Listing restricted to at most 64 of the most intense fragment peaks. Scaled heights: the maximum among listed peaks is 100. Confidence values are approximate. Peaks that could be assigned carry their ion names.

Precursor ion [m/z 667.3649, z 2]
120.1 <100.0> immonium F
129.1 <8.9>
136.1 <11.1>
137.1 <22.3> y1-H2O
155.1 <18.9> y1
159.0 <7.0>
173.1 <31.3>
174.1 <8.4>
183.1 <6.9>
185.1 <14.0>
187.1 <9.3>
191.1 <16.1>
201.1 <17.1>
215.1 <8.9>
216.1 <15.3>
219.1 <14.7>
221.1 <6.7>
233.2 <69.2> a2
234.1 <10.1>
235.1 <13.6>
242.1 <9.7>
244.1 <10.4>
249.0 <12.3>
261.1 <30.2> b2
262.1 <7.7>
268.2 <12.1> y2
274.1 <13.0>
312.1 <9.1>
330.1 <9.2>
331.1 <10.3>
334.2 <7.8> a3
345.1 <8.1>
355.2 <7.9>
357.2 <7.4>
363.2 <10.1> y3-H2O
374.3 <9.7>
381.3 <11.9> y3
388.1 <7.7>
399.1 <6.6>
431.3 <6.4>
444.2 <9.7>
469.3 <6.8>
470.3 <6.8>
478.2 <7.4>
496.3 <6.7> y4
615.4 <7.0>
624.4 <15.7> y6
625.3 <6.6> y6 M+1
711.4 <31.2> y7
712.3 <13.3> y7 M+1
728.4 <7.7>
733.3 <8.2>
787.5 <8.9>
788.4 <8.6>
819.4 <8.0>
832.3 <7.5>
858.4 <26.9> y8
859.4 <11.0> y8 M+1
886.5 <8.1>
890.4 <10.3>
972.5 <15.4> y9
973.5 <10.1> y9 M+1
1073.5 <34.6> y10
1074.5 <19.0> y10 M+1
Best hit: LFTNFSGADLLK(+8)
Est. probability: 99%
Modifications: a heavy SILAC label on K12
Formula: C56[13C]6H96N12[15N]2O18
Calculated mass: 1332.7169 Da
Mass error: -1.2 ppm
Protein: Alpha-globin transcription factor CP2 (TFCP2, Q12800)
Location: 348-359
Neutral mass: 1332.715 Da

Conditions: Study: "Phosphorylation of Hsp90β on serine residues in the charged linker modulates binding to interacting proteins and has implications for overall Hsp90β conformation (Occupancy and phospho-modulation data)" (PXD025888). The sample was obtained from Homo sapiens. Analysis was carried out on Orbitrap Fusion. The fragment scans are low resolution (about ±0.5 m/z).